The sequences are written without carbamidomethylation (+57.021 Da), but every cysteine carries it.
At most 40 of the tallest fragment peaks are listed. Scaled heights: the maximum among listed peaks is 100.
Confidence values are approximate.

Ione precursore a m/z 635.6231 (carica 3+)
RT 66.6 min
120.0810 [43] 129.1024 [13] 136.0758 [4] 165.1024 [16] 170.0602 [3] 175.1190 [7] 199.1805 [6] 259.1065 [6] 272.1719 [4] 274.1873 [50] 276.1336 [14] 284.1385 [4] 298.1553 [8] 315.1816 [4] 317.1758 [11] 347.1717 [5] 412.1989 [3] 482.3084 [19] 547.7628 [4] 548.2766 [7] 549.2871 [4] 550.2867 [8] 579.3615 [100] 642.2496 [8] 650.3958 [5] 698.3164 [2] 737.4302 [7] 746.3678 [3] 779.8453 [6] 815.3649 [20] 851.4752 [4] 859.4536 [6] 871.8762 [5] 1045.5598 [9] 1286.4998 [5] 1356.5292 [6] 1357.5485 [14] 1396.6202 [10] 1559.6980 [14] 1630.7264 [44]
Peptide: FQAYWDDRTEFGDVR - 99%
PTMs: none
Molecular formula: C86H117N23O27
Observed mass: 1903.847 Da
Residues the ladder does not order: F1-Q2, W5-D6, D7-R8, T9-D13
Explained peaks:
mz,ion
120.0810,Imm-F
136.0758,Imm-Y
175.1190,y1
259.1065,b2-NH3
274.1873,y2
276.1336,b2
347.1717,b3
412.1989,y7++
547.7628,y9++
698.3164,y11++
779.8453,y12++
815.3649,y13++
Another precursor seems to contribute: WKPWQDDVNSAPPIPR/3 at m/z 636.00, with y2 272.1719, b2 315.1816, y4 482.3084, y5 579.3615, y6 650.3958, y7 737.4302, y8 851.4752

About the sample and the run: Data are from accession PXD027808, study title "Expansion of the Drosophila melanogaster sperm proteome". Species: Drosophila melanogaster. Sample details: strain: w1118; material: sperm from seminal vesicles; time: 7 days old; medium: cornmeal medium. Cleavage enzyme: trypsin. For these measurements the instrument was Q Exactive.